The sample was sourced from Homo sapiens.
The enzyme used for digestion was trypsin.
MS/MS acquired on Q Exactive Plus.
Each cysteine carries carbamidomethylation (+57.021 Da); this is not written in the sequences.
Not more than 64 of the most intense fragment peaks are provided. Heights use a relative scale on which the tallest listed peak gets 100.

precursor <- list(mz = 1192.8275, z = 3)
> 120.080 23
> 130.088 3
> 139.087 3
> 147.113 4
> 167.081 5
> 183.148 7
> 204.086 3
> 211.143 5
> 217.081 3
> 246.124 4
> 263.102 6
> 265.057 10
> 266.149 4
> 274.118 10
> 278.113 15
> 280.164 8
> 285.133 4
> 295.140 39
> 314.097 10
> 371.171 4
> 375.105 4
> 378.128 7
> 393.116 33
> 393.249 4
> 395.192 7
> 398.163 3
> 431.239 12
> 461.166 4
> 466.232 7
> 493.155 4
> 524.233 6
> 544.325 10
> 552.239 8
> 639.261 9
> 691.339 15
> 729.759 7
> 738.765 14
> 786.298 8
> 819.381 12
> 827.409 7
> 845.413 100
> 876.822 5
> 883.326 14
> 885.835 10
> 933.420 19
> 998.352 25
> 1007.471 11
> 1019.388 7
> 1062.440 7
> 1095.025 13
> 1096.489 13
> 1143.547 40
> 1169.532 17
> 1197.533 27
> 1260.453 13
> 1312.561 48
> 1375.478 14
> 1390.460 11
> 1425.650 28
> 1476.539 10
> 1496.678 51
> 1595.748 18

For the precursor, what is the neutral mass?
It is 3575.461 Da, since (m/z − 1.00728) × 3 gives that value.

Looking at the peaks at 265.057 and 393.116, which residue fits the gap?
Difference 128.059, in line with glutamine (Q) (residue mass 128.059).

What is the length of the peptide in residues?
30 residues long.

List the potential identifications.
S(+79.97)PQPPAEEDEDDFDDTLVAIDTYNCDLHFK, probability 0.99

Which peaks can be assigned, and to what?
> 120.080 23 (imm(F))
> 130.088 3 (y_1-NH3)
> 139.087 3 (n/a)
> 147.113 4 (y_1)
> 167.081 5 (b_2-H3PO4)
> 183.148 7 (n/a)
> 204.086 3 (n/a)
> 211.143 5 (n/a)
> 217.081 3 (int. DT)
> 246.124 4 (n/a)
> 263.102 6 (int. DF)
> 265.057 10 (b_2)
> 266.149 4 (int. PPA)
> 274.118 10 (n/a)
> 278.113 15 (int. YN)
> 280.164 8 (n/a)
> 285.133 4 (int. HF)
> 295.140 39 (b_3-H3PO4)
> 314.097 10 (n/a)
> 371.171 4 (n/a)
> 375.105 4 (b_3-H2O)
> 378.128 7 (int. DDF)
> 393.116 33 (b_3)
> 393.249 4 (n/a)
> 395.192 7 (int. PPAE)
> 398.163 3 (n/a)
> 431.239 12 (y_3)
> 461.166 4 (n/a)
> 466.232 7 (n/a)
> 493.155 4 (int. DDFD)
> 524.233 6 (int. PPAEE)
> 544.325 10 (y_4)
> 552.239 8 (n/a)
> 639.261 9 (int. PPAEED)
> 691.339 15 (n/a)
> 729.759 7 (n/a)
> 738.765 14 (n/a)
> 786.298 8 (n/a)
> 819.381 12 (y_6)
> 827.409 7 (n/a)
> 845.413 100 (n/a)
> 876.822 5 (n/a)
> 883.326 14 (n/a)
> 885.835 10 (n/a)
> 933.420 19 (y_7)
> 998.352 25 (n/a)
> 1007.471 11 (n/a)
> 1019.388 7 (n/a)
> 1062.440 7 (b_10-H3PO4)
> 1095.025 13 (n/a)
> 1096.489 13 (y_8)
> 1143.547 40 (n/a)
> 1169.532 17 (n/a)
> 1197.533 27 (y_9)
> 1260.453 13 (n/a)
> 1312.561 48 (y_10)
> 1375.478 14 (n/a)
> 1390.460 11 (b_12)
> 1425.650 28 (y_11)
> 1476.539 10 (n/a)
> 1496.678 51 (y_12)
> 1595.748 18 (y_13)

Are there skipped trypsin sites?
It has none.

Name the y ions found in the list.
y1, y3, y4, y6, y7, y8, y9, y10, y11, y12 and y13.

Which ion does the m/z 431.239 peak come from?
At m/z 431.239 the ion is y_3, which denotes the last 3 residues (HFK), charge 1+.